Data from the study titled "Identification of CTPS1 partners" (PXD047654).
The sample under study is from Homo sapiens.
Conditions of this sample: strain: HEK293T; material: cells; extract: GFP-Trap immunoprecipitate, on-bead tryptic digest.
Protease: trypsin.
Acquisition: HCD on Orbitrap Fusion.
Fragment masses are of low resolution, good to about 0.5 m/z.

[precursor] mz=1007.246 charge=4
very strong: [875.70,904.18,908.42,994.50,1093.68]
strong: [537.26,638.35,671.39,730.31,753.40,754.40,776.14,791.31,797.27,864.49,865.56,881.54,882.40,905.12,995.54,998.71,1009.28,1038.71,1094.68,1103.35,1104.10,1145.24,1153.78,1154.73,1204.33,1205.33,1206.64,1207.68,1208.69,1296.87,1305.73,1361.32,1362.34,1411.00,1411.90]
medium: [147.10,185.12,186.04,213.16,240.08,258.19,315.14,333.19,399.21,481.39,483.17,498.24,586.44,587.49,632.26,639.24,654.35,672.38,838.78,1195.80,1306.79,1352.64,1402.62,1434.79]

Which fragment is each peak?
147.10 = y1, 333.19 = y3, 537.26 = y5, 638.35 = y6, 753.40 = y7, 881.54 = y8, 994.50 = y9, 1093.68 = y10, 1206.64 = y11, 1305.73 = y12, 258.19 = b2, 671.39 = b7, 875.70 = b17++, 904.18 = b18++, 1038.71 = b21++, 1103.35 = b22++, 1153.78 = b23++, 1204.33 = b24++, 1361.32 = b27++, 1411.00 = b28++, 315.14 = y3-H2O, 240.08 = b2-H2O, 654.35 = b7-NH3 or b20+++, 1296.87 = y25++ or b26++, 1434.79 = y13 or b14, 672.38 = b7 M+1, 754.40 = y7 M+1, 882.40 = y8 M+1, 995.54 = y9 M+1, 1094.68 = y10 M+1, 1207.68 = y11 M+1, 1306.79 = y12 M+1

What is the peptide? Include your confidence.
{"KEAAAAEPPRENGLDEAGPGDETTGQEVIVIQDTGFSVK": "confident"}

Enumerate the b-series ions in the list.
b2, b7, b17, b18, b21, b22, b23, b24, b27 and b28.

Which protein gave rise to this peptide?
Clustered mitochondria protein homolog (CLUH, O75153), residues 13 to 51.

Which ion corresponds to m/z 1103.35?
Assignment for m/z 1103.35: b22++, i.e. the first 22 residues (KEAAAAEPPRENGLDEAGPGDE), charge 2+.